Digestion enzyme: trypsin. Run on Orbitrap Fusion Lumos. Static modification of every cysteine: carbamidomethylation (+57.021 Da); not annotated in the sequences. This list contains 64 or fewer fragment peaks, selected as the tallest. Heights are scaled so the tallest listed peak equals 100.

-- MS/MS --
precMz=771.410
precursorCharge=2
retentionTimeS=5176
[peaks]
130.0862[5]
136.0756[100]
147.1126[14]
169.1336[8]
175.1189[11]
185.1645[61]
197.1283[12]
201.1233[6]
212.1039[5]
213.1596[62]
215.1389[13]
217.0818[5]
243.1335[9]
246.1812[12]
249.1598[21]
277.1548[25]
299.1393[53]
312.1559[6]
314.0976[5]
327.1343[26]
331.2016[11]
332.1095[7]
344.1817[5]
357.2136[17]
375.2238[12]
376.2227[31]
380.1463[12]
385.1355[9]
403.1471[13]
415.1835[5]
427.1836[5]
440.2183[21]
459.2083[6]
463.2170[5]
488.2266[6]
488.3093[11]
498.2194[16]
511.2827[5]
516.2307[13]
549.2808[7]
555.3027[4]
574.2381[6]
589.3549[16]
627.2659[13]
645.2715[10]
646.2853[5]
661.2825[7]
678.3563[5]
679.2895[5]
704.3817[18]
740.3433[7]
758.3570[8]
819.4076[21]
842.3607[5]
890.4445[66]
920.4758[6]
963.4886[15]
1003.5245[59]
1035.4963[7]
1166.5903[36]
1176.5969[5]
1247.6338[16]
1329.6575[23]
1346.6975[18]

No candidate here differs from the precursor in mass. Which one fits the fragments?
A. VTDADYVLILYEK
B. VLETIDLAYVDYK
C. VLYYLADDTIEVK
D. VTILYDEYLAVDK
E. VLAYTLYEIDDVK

Which one? C, VLYYLADDTIEVK. Matched b and y ions per candidate: 2 for A, 4 for B, 13 for C, 2 for D and 4 for E.

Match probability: 0.99
Fragment annotation: 130.0862 -> y1-NH3, 136.0756 -> imm(Y), 147.1126 -> y1, 185.1645 -> a2, 213.1596 -> b2, 215.1389 -> internal TI, 217.0818 -> internal DT, 243.1335 -> internal IE, 246.1812 -> y2, 249.1598 -> internal LY-CO, 277.1548 -> internal LY, 299.1393 -> internal YY-CO, 314.0976 -> internal DDT-H2O, 327.1343 -> internal YY, 332.1095 -> internal DDT, 344.1817 -> y6-NH3++, 357.2136 -> y3-H2O, 375.2238 -> y3, 376.2227 -> b3, 403.1471 -> internal ADDT, 415.1835 -> internal LADD, 440.2183 -> internal LYY, 459.2083 -> internal DTIE, 463.2170 -> internal YLAD, 488.3093 -> y4, 589.3549 -> y5, 704.3817 -> y6, 819.4076 -> y7, 890.4445 -> y8, 1003.5245 -> y9, 1166.5903 -> y10, 1329.6575 -> y11
Looks chimeric with: VPVANVSLVDLTCR, 2+, precursor 771.92. Ions: 175.1189 -> y1, 197.1283 -> b2, 549.2808 -> y4, 963.4886 -> y8, 1176.5969 -> y10, 1247.6338 -> y11